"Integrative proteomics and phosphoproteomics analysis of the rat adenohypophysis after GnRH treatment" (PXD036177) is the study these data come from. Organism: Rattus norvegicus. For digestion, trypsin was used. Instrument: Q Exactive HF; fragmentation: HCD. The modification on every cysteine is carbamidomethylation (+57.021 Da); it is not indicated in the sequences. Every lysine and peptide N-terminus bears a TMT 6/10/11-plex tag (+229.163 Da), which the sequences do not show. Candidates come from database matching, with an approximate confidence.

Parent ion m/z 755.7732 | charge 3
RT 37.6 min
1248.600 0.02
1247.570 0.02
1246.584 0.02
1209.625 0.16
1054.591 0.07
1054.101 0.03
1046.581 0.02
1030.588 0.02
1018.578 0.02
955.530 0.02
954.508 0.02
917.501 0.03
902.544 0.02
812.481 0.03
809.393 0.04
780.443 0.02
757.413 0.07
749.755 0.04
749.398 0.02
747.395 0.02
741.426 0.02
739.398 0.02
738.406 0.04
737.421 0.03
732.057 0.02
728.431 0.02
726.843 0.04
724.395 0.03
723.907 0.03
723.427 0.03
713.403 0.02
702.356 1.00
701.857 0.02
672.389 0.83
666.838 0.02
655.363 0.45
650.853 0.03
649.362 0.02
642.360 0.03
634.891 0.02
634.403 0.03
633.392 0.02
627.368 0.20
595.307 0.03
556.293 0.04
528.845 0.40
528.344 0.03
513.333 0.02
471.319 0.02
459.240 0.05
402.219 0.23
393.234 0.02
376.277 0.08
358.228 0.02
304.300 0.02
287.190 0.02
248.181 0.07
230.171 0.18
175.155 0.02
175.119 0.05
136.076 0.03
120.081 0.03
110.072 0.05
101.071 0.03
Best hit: QLLKDPNIENPEQIR
Reliability: 90%
Modifications: only the fixed ones; Chemical formula: C94[13C]8H171N25[15N]2O30; From protein: Telomerase-binding protein EST1A (Smg6, A6HGP2); Residues: 710-724; Neutral mass: 2264.298 Da; Order not shown by the fragments: L3-D5, P6-N7, I8-N10, P11-I14
Fragment assignments:
1248.600 0.02 ?
1247.570 0.02 ?
1246.584 0.02 ?
1209.625 0.16 y10
1054.591 0.07 ?
1054.101 0.03 ?
1046.581 0.02 ?
1030.588 0.02 ?
1018.578 0.02 ?
955.530 0.02 ?
954.508 0.02 ?
917.501 0.03 ?
902.544 0.02 ?
812.481 0.03 b10++
809.393 0.04 ?
780.443 0.02 ?
757.413 0.07 ?
749.755 0.04 ?
749.398 0.02 ?
747.395 0.02 ?
741.426 0.02 ?
739.398 0.02 ?
738.406 0.04 ?
737.421 0.03 ?
732.057 0.02 ?
728.431 0.02 ?
726.843 0.04 ?
724.395 0.03 ?
723.907 0.03 ?
723.427 0.03 ?
713.403 0.02 ?
702.356 1.00 ?
701.857 0.02 ?
672.389 0.83 ?
666.838 0.02 ?
655.363 0.45 ?
650.853 0.03 ?
649.362 0.02 ?
642.360 0.03 y5
634.891 0.02 ?
634.403 0.03 b7++
633.392 0.02 ?
627.368 0.20 ?
595.307 0.03 ?
556.293 0.04 ?
528.845 0.40 b5++
528.344 0.03 ?
513.333 0.02 ?
471.319 0.02 b2
459.240 0.05 ?
402.219 0.23 ?
393.234 0.02 ?
376.277 0.08 ?
358.228 0.02 b1
304.300 0.02 ?
287.190 0.02 ?
248.181 0.07 ?
230.171 0.18 cleaved tag
175.155 0.02 ?
175.119 0.05 y1
136.076 0.03 ?
120.081 0.03 ?
110.072 0.05 ?
101.071 0.03 Imm-Q